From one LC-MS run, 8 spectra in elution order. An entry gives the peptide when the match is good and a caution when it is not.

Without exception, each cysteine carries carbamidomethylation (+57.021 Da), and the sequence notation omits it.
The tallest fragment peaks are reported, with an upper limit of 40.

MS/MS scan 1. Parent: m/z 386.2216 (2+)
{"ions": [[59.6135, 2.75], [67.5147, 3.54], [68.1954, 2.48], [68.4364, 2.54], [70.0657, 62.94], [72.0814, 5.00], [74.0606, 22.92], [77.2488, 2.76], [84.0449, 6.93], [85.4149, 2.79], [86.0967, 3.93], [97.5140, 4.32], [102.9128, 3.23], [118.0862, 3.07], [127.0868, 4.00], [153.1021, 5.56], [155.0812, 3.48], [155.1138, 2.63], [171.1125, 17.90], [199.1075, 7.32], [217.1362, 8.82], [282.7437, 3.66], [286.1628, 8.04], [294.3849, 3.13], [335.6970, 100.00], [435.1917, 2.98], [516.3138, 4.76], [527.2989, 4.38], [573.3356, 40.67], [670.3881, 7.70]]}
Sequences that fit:
  TPGERLV (70%)
  anything else (30%)
Neutral mass: 770.429 Da
Peaks accounted for: 118.09 = y(1), 516.31 = y(4), 573.34 = y(5), 670.39 = y(6), 335.70 = y(6)++, 199.11 = b(2), 74.06 = a(1), 171.11 = a(2), 127.09 = PG-CO internal, 155.08 = PG internal, 70.07 = Imm-P, 72.08 = Imm-V, 84.04 = Imm-E-H2O, 86.10 = Imm-L/I

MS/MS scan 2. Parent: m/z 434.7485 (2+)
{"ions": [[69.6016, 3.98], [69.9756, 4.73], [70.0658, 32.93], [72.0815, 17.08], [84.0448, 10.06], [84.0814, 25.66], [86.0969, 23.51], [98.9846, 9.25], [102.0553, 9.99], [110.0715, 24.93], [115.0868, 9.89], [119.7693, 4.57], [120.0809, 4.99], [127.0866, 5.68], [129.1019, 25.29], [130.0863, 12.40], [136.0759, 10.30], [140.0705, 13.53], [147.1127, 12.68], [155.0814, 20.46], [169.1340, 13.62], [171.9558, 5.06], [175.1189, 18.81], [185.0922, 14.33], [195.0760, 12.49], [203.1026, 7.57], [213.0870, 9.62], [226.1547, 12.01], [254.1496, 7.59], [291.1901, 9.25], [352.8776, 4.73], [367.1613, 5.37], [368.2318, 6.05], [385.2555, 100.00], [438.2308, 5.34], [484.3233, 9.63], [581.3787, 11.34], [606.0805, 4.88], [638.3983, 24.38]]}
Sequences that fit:
  ETGPVPIR (90%)
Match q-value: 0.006
Neutral mass: 867.482 Da
Peaks accounted for: 175.12 = y(1), 385.26 = y(3), 484.32 = y(4), 581.38 = y(5), 291.19 = y(5)++, 638.40 = y(6), 368.23 = y(3)-NH3, 213.09 = b(2)-H2O, 367.16 = b(4)-H2O, 102.06 = a(1), 203.10 = a(2), 127.09 = GP-CO internal, 155.08 = GP internal, 254.15 = GPV internal, 70.07 = Imm-P, 72.08 = Imm-V, 84.04 = Imm-E-H2O, 86.10 = Imm-L/I

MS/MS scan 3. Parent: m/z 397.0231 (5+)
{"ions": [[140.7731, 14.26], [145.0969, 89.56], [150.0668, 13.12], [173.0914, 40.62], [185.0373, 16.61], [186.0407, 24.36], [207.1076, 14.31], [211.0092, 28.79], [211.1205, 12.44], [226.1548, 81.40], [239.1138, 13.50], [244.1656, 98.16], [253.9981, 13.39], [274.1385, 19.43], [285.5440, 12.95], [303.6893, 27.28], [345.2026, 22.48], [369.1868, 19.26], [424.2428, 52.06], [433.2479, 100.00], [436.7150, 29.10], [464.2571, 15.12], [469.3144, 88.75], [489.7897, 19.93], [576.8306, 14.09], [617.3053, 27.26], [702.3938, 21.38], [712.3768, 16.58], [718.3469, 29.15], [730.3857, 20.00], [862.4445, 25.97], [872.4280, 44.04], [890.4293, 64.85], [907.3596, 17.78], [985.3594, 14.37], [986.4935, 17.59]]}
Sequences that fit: no reliable match
Neutral mass: 1980.079 Da

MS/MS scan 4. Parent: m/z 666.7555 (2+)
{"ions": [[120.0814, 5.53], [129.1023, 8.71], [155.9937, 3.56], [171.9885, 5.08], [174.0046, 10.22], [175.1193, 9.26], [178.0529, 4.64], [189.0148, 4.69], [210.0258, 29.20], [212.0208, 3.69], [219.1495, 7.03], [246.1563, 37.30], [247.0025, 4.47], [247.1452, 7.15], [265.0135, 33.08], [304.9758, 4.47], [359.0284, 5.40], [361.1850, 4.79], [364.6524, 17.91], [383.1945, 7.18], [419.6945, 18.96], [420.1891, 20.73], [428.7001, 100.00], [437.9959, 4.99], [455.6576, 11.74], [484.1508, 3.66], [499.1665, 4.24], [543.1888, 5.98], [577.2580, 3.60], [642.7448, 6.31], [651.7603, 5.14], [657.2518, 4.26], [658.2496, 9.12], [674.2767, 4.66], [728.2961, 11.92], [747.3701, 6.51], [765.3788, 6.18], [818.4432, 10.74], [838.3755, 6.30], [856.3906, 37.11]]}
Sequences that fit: not identified
Neutral mass: 1331.496 Da

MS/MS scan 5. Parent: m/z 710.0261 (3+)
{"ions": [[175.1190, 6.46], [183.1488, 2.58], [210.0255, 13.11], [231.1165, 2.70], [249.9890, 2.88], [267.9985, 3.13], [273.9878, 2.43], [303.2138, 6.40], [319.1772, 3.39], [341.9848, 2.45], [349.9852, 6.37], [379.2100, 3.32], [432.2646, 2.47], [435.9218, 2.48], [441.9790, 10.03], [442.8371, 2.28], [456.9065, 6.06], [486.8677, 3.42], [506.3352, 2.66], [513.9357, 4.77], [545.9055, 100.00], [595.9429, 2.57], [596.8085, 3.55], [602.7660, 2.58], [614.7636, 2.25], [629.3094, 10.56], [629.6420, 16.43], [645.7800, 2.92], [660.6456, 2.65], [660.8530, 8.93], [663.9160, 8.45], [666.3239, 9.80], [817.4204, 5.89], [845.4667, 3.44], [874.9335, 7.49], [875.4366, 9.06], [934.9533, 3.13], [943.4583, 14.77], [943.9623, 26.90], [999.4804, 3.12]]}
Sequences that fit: unassigned
Neutral mass: 2127.056 Da

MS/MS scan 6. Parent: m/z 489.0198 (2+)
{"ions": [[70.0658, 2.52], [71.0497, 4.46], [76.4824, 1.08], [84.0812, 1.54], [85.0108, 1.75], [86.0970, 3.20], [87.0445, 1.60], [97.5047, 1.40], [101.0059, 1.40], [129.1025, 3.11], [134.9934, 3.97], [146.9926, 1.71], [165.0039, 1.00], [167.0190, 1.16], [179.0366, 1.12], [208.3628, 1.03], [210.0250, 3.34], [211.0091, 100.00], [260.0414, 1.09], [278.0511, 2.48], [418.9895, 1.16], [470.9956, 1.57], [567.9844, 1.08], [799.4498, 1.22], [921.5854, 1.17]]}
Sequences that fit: none found
Neutral mass: 976.025 Da

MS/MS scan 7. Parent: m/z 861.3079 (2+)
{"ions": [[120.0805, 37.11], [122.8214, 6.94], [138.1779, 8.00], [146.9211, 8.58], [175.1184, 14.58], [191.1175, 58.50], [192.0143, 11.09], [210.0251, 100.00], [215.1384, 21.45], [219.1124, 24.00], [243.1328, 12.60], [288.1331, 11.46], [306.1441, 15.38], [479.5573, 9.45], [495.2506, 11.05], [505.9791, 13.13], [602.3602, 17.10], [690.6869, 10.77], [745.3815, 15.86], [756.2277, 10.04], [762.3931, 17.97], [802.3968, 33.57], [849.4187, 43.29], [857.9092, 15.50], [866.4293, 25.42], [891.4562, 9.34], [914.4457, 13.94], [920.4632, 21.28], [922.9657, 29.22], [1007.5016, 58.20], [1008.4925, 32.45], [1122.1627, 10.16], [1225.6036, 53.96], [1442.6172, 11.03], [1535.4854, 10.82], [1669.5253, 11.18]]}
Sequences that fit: unassigned
Neutral mass: 1720.601 Da

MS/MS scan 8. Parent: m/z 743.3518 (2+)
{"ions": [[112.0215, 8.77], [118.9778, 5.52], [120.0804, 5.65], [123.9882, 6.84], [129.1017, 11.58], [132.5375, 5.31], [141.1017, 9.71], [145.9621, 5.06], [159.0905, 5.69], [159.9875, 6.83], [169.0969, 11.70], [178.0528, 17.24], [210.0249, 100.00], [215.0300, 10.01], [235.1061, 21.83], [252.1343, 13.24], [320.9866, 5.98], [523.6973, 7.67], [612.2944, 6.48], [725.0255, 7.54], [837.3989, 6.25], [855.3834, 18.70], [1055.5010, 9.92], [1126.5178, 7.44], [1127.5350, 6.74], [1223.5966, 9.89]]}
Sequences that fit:
  DFPATVGEYEMVK (75%)
  anything else (25%)
Neutral mass: 1484.689 Da
Peaks accounted for: 855.38 = y(7), 1055.50 = y(9), 1223.60 = y(11), 612.29 = y(11)++, 129.10 = y(1)-H2O, 235.11 = a(2), 120.08 = Imm-F

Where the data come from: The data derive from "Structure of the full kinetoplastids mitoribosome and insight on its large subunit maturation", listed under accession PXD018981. Organisms in this study: Leishmania tarentolae and Trypanosoma cruzi cruzi. enzyme=trypsin. MS/MS acquired on Q Exactive.